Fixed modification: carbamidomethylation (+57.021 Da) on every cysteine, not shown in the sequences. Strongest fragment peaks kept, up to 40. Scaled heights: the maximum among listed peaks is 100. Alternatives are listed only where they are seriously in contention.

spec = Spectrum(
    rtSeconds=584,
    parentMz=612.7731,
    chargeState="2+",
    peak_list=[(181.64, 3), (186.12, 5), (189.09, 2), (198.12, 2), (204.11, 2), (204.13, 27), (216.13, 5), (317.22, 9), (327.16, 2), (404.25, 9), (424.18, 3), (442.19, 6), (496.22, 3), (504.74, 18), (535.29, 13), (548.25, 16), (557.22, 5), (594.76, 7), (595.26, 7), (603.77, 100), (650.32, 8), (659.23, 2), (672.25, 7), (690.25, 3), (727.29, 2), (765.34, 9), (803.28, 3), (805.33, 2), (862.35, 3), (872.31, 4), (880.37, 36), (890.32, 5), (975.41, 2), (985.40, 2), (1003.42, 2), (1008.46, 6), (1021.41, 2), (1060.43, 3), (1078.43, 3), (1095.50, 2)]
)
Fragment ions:
y2 +GK 204.13
y3 +L 317.22
y4 +S 404.25
y5 +M 535.29
y6 +D 650.32
y7 +D 765.34
y8 +D 880.37
y9 +K 1008.46
y9++ 504.74
y10 +S 1095.50
y10++ 548.25
b6 690.25
b9 +MSL 1021.41
b10 +G 1078.43
y2-H2O 186.12
y9-NH3++ 496.22
b3-H2O 327.16
b4-H2O 442.19
b5-H2O 557.22
b6-H2O 672.25
b7-H2O 803.28
b8-H2O 890.32
b10-H2O 1060.43
a2 189.09
parent-H2O++ 603.77
int(SK-H2O) 198.12
int(SK) 216.13
Leading candidate: ESKDDDMSLGK (prob. 99%)
Formula: C48H81N13O22S | Calculated mass: 1223.5340 Da | Precursor error: -1.9 ppm | Matched intensity: 88% | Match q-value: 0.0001 | From protein: V-type proton ATPase subunit c'' (VMA16, P23968) | Species: Saccharomyces cerevisiae | Measured neutral mass: 1223.532 Da | Order not shown by the fragments: none

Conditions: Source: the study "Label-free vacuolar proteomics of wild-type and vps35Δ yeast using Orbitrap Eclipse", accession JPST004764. Sample: Saccharomyces cerevisiae. Sample details: strain: BY4741; material: isolated vacuoles; genotype: vps35 deletion; time: stationary phase. Digestion: trypsin. Measured on Orbitrap Eclipse (HCD).